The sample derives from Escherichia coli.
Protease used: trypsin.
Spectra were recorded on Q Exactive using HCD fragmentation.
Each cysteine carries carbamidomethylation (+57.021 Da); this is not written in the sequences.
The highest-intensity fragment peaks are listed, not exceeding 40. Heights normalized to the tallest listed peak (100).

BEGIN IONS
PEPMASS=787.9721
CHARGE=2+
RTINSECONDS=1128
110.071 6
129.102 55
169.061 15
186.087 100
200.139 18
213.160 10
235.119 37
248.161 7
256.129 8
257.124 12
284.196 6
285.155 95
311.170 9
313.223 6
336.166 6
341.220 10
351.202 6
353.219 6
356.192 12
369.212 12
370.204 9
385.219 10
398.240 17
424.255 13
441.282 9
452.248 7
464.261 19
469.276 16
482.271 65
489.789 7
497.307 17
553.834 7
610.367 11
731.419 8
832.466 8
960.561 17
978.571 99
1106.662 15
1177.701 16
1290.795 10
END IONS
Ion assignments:
- 248.161: y2 +TK
- 385.219: y3 +H
- 482.271: y4 +P
- 610.367: y5 +K
- 978.571: y9
- 489.789: y9++
- 1106.662: y10 +K
- 553.834: y10++
- 1177.701: y11 +A
- 1290.795: y12 +L
- 186.087: b2 +GQ
- 285.155: b3 +V
- 398.240: b4 +L
- 469.276: b5 +A
- 129.102: y1-H2O
- 464.261: y4-H2O
- 960.561: y9-H2O
- 169.061: b2-NH3
- 452.248: b5-NH3
- 441.282: a5
- 200.139: AK internal
- 213.160: VL internal
- 235.119: PH internal
- 256.129: PGT internal
- 284.196: VLA internal
- 313.223: LAK internal
- 336.166: PHT internal
- 341.220: QVL internal
- 369.212: PGTI internal
- 497.307: PGTIK internal
- 110.071: Imm-H
Best candidate: GQVLAKPGTIKPHTK - almost certain, 99%
Precursor error: -0.5 ppm
Backbone bonds with an ion: 9 of 14
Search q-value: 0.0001
From protein: Elongation factor Tu (tufA, P0A6N3)
Residues: 290-304
Organism: Escherichia coli
Precursor neutral mass: 1573.930 Da